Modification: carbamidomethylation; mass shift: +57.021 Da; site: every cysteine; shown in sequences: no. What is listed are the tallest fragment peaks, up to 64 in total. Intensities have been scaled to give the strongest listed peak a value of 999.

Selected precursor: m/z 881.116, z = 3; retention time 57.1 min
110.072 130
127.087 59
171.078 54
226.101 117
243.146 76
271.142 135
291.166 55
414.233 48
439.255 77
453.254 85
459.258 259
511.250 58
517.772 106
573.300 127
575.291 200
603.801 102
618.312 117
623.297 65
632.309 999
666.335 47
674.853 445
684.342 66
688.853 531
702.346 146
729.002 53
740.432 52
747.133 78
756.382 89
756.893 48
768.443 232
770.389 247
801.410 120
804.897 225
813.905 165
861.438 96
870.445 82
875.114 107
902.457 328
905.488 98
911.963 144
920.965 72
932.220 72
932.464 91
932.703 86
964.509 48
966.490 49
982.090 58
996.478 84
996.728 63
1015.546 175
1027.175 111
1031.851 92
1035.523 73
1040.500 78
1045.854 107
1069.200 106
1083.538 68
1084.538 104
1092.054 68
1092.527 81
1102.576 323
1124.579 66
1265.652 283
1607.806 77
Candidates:
1. LEIRNAAHEDGGIYSLTVENPAGSK - 99%
Modified residues: none
Elemental formula: C113H181N33O40
Theoretical neutral mass: 2640.3144 Da
Share of listed intensity explained: 66%
Bonds covered: 15 of 24
Precursor neutral mass: 2640.326 Da
Peak identities: H immonium 110.072 | y3 291.166 | b8++ 453.254 | y5 459.258 | b9++ 517.772 | y6 573.300 | b10++ 575.291 | b11++ 603.801 | b12-H2O++ 623.297 | b12++ 632.309 | y7-H2O 684.342 | b13++ 688.853 | y7 702.346 | b7 768.443 | b14++ 770.389 | y8 801.410 | b15-H2O++ 804.897 | b15++ 813.905 | b16-H2O++ 861.438 | b16++ 870.445 | parent-H2O+++ 875.114 | y9 902.457 | b8 905.488 | b17-H2O++ 911.963 | b17++ 920.965 | y10 1015.546 | b20-NH3++ 1083.538 | b20++ 1092.054 | y11 1102.576 | y12 1265.652 | y16 1607.806

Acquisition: The study covers Anolis carolinensis and Pogona vitticeps. The study tests whether genes linked to claws (hair keratin homologs and epidermal differentiation complex genes EDYM1 and EDCCs) are expressed as proteins in lizard claws. Claws or claw-bearing toes and skin of the green anole and bearded dragon were compared by shotgun proteomics. Sample details: material: back skin. The digesting enzyme was trypsin. MS instrument: Orbitrap Exploris 480 | fragmentation: HCD.